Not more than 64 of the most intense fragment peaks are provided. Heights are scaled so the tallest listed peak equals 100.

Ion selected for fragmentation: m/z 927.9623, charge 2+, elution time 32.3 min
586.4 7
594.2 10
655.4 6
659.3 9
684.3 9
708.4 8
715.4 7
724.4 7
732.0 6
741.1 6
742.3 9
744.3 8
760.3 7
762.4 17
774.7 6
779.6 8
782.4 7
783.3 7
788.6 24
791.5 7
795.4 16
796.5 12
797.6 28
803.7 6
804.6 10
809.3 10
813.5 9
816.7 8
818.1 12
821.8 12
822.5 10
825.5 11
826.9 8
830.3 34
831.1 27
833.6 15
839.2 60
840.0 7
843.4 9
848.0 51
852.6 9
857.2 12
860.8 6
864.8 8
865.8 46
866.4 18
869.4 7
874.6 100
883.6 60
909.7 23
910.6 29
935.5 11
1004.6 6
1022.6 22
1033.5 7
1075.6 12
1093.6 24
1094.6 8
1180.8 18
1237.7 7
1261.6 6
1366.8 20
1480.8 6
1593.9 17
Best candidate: LEHTINNLSASGENLTAA - 99%
Modifications: none
Formula: C77H127N23O30
Calculated monoisotopic mass: 1853.9119 Da
Mass error: -1.0 ppm
Matched intensity: 52%
Termini: one end was not made by the enzyme
Residues whose order the peaks leave open: L1-I5
Interpreted peaks: {"708.4": "b6", "741.1": "b14^2", "762.4": "y8", "797.6": "b15^2", "804.6": "b7-H2O", "822.5": "b7", "833.6": "y9", "839.2": "b16-H2O^2", "848.0": "b16^2", "874.6": "b17-H2O^2", "883.6": "b17^2", "935.5": "b8", "1004.6": "b9-H2O", "1022.6": "b9", "1033.5": "y11", "1075.6": "b10-H2O", "1093.6": "b10", "1094.6": "b10+i", "1180.8": "b11", "1237.7": "b12", "1261.6": "y13", "1366.8": "b13", "1480.8": "b14", "1593.9": "b15"}

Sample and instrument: Species sampled: Bacillus subtilis subsp. subtilis str. 168. Recorded for this sample: strain: 168 trp+; material: cells (intracellular proteins); extract: Arg-C digest; method: LTQ Orbitrap Elite, CID. The fragmentation method was CID. Fragment masses are of low resolution, good to about 0.5 m/z.